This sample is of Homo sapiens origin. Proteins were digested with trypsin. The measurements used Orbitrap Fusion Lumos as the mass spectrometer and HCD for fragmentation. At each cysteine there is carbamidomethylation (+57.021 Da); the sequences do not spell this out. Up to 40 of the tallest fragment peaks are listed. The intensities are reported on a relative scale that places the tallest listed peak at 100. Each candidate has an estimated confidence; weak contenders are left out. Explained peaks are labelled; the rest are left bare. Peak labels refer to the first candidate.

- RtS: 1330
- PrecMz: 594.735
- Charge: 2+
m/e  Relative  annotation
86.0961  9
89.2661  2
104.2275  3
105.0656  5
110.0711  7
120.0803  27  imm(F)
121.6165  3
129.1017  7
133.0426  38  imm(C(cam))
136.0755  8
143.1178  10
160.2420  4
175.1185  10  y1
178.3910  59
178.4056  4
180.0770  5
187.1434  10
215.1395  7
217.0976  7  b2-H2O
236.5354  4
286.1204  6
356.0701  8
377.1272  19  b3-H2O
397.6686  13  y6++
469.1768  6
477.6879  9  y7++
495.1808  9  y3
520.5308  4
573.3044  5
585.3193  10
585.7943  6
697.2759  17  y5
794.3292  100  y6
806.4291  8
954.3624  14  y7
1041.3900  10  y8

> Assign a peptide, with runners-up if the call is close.
FSCPTTCCR (99%)

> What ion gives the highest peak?
m/z: 794.3292 | Ion: y6 | Description: the last 6 residues (PTTCCR), charge 1+

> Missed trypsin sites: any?
It has none.